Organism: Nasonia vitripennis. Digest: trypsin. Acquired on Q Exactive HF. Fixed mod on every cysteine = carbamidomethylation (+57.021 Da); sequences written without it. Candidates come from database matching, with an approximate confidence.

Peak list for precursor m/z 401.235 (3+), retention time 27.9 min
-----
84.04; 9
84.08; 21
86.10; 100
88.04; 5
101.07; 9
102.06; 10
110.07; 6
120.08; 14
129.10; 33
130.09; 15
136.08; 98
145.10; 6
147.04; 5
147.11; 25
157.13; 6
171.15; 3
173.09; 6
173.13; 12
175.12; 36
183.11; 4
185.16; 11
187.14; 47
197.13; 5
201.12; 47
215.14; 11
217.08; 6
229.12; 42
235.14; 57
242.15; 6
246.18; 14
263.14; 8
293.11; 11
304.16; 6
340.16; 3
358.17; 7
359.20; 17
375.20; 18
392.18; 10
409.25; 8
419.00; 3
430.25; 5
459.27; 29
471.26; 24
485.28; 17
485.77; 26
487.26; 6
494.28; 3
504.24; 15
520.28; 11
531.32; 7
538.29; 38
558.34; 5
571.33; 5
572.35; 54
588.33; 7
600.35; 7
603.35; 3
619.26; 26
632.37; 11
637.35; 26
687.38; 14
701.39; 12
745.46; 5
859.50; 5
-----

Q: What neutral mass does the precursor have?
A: Mass (neutral) 1200.683 Da, computed as (m/z − 1.00728) × 3.

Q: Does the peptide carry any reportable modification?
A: No, none.

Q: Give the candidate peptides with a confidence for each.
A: TLQNLTEVKR [secure, 99%]

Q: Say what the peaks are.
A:
mz,ion
84.04,imm E-18
84.08,imm K-17
86.10,imm L/I
101.07,imm Q
102.06,imm E
175.12,y1
187.14,a2
197.13,b2-18
215.14,b2
430.25,y7^2
485.28,y8-18^2
485.77,y8-17^2
494.28,y8^2
531.32,y4
632.37,y5
745.46,y6
859.50,y7

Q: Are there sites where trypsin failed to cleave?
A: 1 left uncut: after K9.

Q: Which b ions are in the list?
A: b2.